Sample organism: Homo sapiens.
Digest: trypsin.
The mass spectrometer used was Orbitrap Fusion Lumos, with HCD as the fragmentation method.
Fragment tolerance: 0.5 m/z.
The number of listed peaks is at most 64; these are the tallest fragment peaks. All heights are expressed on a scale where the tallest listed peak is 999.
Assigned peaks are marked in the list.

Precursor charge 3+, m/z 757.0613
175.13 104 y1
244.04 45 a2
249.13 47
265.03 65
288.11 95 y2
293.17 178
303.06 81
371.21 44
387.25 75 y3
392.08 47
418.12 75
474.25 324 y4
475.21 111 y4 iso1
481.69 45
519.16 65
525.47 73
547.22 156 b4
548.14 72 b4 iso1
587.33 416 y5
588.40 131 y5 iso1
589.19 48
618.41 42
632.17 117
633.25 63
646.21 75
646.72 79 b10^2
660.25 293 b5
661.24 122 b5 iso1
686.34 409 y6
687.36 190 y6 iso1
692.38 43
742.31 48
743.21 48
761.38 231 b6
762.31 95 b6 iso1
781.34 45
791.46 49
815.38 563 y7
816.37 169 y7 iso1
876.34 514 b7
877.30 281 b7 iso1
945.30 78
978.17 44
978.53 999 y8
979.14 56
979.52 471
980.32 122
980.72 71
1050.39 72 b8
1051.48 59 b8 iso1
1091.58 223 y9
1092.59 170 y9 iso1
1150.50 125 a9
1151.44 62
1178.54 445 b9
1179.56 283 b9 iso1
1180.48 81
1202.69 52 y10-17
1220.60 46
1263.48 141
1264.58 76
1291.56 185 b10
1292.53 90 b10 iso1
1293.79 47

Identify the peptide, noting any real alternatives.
{"DRFQLTDC[+71.0371]QIYEVLSVIR": "probable"}

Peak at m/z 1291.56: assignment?
The peak at m/z 1291.56 is b10: the first 10 residues (DRFQLTDCQI), charge 1+.

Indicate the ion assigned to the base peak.
Identity of m/z 978.53: y8 - the last 8 residues (YEVLSVIR), charge 1+.

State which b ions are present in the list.
b4, b5, b6, b7, b8, b9 and b10.

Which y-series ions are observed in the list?
y1, y2, y3, y4, y5, y6, y7, y8 and y9.